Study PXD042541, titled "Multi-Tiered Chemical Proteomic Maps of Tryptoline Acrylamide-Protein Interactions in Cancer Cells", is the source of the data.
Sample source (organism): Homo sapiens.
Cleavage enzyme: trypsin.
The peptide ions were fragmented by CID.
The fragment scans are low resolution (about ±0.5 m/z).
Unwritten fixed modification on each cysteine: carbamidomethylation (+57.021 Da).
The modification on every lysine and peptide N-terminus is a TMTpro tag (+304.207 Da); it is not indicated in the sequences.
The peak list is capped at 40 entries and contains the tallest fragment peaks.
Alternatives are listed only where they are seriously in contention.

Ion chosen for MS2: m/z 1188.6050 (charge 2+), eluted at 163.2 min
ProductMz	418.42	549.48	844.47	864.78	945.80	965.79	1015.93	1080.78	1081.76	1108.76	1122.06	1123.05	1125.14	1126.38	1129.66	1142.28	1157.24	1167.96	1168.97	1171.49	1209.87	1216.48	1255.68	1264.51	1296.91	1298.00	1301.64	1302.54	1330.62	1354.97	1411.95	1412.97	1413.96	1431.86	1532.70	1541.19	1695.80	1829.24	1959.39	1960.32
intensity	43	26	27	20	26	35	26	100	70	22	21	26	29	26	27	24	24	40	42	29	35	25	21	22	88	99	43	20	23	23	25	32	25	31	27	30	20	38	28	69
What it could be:
1. IMSSLEDEGFSNLLFVDR | high, 90%
Mods: only the fixed ones; Formula: C99[13C]7H167N23[15N]2O34S; Precursor error: -2.1 ppm; Bond coverage: 6 of 17; Source protein: Telomere-associated protein RIF1 (RIF1, Q5UIP0); Position in protein: 738-755; Organism: Homo sapiens; Neutral mass: 2375.195 Da
Marked peaks: y10 (1167.96), y11 (1296.91), y12 (1411.95), y13 (1541.19), y17 (1959.39), b1 (418.42), b2 (549.48), b6 (965.79), b7 (1080.78), b8 (1209.87), y8-H2O (945.80), b7 isotope (1081.76)